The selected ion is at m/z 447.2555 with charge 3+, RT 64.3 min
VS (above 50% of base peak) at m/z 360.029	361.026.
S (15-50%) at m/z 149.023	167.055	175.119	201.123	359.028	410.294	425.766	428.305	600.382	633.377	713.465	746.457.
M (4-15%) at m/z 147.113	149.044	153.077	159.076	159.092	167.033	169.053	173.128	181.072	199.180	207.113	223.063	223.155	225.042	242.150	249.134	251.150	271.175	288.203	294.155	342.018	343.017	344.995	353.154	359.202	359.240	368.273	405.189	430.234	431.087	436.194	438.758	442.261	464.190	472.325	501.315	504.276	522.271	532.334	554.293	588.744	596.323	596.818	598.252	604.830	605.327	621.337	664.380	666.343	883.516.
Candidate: LQTNHITMLLR
Estimated confidence: confident, 99%
Elemental formula: C58H102N18O16S; Monoisotopic mass: 1338.7442 Da; Precursor error: +0.4 ppm; Matched intensity: 19%; Bond coverage: 7 of 10; Precursor neutral mass: 1338.745 Da; Stretches of unproven order: L1-Q2, T3-N4, M8-L9
Explained peaks: 175.119 is y1 | 242.150 is b2 | 271.175 is y2-NH3 | 288.203 is y2 | 442.261 is y7++ | 532.334 is y4 | 604.830 is y10-H2O++ | 605.327 is y10-NH3++ | 633.377 is y5 | 746.457 is y6 | 883.516 is y7

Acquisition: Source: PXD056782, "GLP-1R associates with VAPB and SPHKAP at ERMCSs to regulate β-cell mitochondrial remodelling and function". The sample under study is from Rattus norvegicus. Conditions of this sample: material: beta cell line (insulinoma cells); extract: anti-FLAG co-immunoprecipitate, on-bead tryptic digest. Protein cleavage by trypsin. Data were collected with HCD fragmentation on Q Exactive.